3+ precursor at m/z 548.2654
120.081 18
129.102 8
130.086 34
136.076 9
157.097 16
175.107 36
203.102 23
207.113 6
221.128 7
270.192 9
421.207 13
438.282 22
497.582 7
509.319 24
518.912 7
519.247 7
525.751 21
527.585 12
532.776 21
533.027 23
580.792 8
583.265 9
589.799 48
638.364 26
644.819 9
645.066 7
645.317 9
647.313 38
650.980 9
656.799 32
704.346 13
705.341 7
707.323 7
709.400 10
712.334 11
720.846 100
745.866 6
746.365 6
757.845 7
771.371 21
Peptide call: TTFDEREQGFERK [90%]
Modifications: none
Formula: C70H107N21O25
Calculated monoisotopic mass: 1641.7747 Da
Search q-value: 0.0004
Protein: DUF1476 domain-containing protein (CCNA_02575, A0A0H3CAW0)
Protein positions: 2-14
Taxon: Caulobacter vibrioides
Precursor neutral mass: 1641.774 Da
Assigned peaks: imm F = 120.081, y1-H2O = 129.102, y1-NH3 = 130.086, a2 = 175.107, b2 = 203.102, y9-H2O++ = 580.792, y9++ = 589.799, y10++ = 647.313, y11-NH3++ = 712.334, y11++ = 720.846, y12++ = 771.371

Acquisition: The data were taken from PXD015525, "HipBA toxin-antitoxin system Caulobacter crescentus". The origin of the sample is Caulobacter vibrioides NA1000. The study examines three hipBA toxin-antitoxin modules in Caulobacter crescentus and their role in antibiotic persistence and phosphorylation of aminoacyl-tRNA synthetases. These runs are an initial phosphoproteome of unstressed wild-type NA1000 in exponential growth, analysed as strong cation exchange fractions enriched for phosphopeptides. Recorded for this sample: strain: NA1000; material: cells; genotype: wild type; time: exponential phase; medium: PYE; extract: SCX fraction, IMAC phosphopeptide enrichment. Digestion of the proteins employed trypsin. Note that the data were acquired on Q Exactive with HCD fragmentation.